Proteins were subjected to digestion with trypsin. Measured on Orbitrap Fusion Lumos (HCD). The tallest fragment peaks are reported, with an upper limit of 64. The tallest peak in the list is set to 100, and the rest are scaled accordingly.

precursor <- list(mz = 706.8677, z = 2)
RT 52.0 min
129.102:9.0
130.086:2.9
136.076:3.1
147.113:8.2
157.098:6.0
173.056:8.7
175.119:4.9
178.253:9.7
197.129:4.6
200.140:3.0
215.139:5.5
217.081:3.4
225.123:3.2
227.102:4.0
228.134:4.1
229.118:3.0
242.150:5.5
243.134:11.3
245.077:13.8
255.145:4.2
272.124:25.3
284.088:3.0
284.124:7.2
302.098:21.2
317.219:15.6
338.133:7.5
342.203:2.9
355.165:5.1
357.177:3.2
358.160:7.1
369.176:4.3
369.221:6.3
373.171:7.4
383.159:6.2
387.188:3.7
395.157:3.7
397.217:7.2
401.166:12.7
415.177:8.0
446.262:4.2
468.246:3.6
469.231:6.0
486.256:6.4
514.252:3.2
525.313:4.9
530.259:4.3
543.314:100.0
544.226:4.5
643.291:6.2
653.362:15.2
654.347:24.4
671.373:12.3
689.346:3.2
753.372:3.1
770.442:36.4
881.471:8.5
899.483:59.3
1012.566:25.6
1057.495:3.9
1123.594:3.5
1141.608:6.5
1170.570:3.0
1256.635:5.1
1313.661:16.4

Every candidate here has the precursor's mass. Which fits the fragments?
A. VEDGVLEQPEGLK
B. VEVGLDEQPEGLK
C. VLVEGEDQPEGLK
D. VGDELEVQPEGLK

The answer is D. b and y ion matches: 9 for A, 7 for B, 6 for C and 16 for D.

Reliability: 99%
Matched peaks:
543.314: y5
899.483: y8
770.442: y7
1012.566: y9
272.124: b3
654.347: y6-NH3
302.098: int GDE
1313.661: y12
317.219: y3
653.362: y6-H2O
245.077: int DE
401.166: b4
671.373: y6
243.134: int EL
129.102: a2
173.056: int GD
881.471: y8-H2O
147.113: y1
373.171: a4
284.124: int PEG
358.160: int DEL
1141.608: y10
486.256: a5
643.291: b6
383.159: b4-H2O
157.098: b2
215.139: int EL-CO
355.165: int QPE
1256.635: y11
446.262: y4
228.134: int VQ
227.102: int PE
1123.594: y10-H2O
217.081: int DE-CO
225.123: int EL-H2O
357.177: int EVQ
514.252: b5
229.118: int EV
200.140: int VQ-CO
284.088: int GDE-H2O
130.086: y1-NH3
342.203: int LEV